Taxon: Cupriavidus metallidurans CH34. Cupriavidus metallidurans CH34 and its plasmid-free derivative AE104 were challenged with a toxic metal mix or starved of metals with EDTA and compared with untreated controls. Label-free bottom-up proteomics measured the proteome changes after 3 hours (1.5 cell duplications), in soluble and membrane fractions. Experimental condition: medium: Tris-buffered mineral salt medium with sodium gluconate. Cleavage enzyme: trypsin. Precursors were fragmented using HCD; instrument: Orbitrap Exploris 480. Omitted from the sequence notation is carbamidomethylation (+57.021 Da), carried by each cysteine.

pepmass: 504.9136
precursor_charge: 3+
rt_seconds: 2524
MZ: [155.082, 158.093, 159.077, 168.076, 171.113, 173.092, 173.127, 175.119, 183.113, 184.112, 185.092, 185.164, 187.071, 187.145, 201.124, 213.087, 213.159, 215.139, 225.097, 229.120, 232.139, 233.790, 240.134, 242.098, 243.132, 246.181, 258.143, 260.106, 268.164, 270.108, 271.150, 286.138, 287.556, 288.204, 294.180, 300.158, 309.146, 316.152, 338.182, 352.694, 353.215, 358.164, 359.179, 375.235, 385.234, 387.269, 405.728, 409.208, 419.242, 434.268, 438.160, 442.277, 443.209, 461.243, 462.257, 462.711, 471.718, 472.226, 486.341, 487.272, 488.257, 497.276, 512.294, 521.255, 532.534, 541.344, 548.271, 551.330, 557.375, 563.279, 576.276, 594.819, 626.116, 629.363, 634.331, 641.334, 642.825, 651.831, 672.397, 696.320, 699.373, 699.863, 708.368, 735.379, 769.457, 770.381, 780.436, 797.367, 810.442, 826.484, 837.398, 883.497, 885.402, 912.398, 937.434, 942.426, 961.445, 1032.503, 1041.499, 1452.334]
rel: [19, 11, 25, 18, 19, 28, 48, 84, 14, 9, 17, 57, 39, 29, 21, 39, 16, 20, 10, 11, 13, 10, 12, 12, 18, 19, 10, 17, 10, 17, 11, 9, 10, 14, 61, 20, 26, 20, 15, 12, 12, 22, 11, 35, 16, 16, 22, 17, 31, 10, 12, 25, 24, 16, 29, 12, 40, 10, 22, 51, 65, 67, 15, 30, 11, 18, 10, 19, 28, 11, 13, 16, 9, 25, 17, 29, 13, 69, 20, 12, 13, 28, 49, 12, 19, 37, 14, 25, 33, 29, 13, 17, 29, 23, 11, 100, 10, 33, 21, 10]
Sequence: ATIGEVGN[Deamidated]EEHSLR
Match confidence: confident, 99%
PTMs: deamidation on N8
Elemental formula: C62H101N19O25
Monoisotopic mass: 1511.7216 Da
Precursor error: -1.7 ppm
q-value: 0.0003
Species: Cupriavidus metallidurans
Measured neutral mass: 1511.719 Da
Residues the ladder does not order: A1-T2, I3-E5
Peak identities: b2-H2O = 155.082, y1-NH3 = 158.093, b2 = 173.092, y1 = 175.119, b3-H2O = 268.164, internal-GEV = 286.138, y2 = 288.204, internal-IGE = 300.158, internal-HSL = 338.182, y3 = 375.235, y7 2+ = 443.209, y8-H2O 2+ = 462.711, y8 2+ = 471.718, y4 = 512.294, y9 2+ = 521.255, y5 = 641.334, y6 = 770.381, y7 = 885.402, y8 = 942.426, y9 = 1041.499